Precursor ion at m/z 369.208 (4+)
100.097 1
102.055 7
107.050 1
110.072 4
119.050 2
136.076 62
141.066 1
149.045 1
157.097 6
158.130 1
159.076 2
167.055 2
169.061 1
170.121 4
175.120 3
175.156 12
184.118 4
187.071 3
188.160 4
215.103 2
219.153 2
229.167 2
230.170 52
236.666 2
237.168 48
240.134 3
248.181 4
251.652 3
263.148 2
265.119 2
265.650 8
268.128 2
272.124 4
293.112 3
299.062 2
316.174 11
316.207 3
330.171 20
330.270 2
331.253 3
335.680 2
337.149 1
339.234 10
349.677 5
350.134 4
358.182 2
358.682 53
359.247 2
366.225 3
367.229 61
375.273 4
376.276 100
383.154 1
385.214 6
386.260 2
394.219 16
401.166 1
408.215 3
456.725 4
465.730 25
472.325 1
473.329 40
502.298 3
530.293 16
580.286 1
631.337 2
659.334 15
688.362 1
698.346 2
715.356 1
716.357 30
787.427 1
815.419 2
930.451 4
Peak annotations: y1 +K(tmt) (376.276), y2 +P (473.329), y2++ (237.168), b1 +(tmt)-H (367.229), b1++ (184.118), b2 +Y (530.293), b2++ (265.650), b3 +E (659.334), b3++ (330.171), b4 +G (716.357), b4++ (358.682), b5 +V (815.419), b5++ (408.215), b6 +D (930.451), b6++ (465.730), y1-NH3 (359.247), b4-H2O (698.346), b4-H2O++ (349.677), b6-H2O++ (456.725), a1 (339.234), a2 (502.298), a3 (631.337), a4 (688.362), a5 (787.427), GV internal (157.097), EG-CO internal (159.076), EG-H2O internal (169.061), EG internal (187.071), VD internal (215.103), YE-CO internal (265.119), GVD internal (272.124), YE internal (293.112), YEG internal (350.134), EGVD internal (401.166), immonium E (102.055), immonium H (110.072), immonium Y (136.076), cleaved tag (230.170)
Call: (tmt)-HYEGVDAPK(tmt) 0.99
Calculated monoisotopic mass: 1472.8029 Da
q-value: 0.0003
Precursor neutral mass: 1472.803 Da

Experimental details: The sample is from Bos taurus. Sample conditions: material: serum. The proteins were cleaved with trypsin. Source instrument: Q Exactive.